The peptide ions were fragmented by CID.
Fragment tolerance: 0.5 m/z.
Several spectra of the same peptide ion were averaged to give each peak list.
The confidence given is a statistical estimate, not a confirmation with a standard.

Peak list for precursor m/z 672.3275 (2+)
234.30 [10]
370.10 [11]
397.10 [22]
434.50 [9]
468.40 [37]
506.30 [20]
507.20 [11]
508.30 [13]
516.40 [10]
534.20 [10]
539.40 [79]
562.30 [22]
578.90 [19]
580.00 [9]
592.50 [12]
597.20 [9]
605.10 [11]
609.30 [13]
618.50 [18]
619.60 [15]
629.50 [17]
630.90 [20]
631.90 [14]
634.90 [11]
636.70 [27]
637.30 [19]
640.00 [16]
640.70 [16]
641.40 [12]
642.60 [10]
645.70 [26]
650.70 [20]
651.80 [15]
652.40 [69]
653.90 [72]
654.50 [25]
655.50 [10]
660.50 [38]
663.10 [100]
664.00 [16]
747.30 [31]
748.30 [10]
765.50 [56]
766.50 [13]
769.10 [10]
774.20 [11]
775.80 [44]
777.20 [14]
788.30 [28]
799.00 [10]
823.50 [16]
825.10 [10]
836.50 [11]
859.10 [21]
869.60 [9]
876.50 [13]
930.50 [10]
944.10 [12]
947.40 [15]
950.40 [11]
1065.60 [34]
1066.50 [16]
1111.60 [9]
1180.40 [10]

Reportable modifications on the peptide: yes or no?
No, none to report.

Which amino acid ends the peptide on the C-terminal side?
That is lysine (K).

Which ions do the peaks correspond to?
663.10,precursor-H2O++
539.40,y5
652.40,y6
765.50,y7
468.40,y4
1065.60,y10
788.30,b7-NH3
397.10,y3
562.30,b5-NH3
1066.50,y10 isotope
947.40,b9
876.50,b8
766.50,y7 isotope
508.30,b4
836.50,y8
950.40,y9
234.30,y2
930.50,b9-NH3

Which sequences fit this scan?
YDDNALLAAYSK
How sure: firm, 99%

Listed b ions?
b4, b8 and b9.

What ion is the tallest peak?
The ion observed at m/z 663.10 is precursor-H2O++. It represents the whole peptide after loss of water.

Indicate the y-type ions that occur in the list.
y2, y3, y4, y5, y6, y7, y8, y9 and y10.

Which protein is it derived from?
Multicopy suppressor of chk1 protein 1 (msc1, Q9UT79), residues 759 to 770.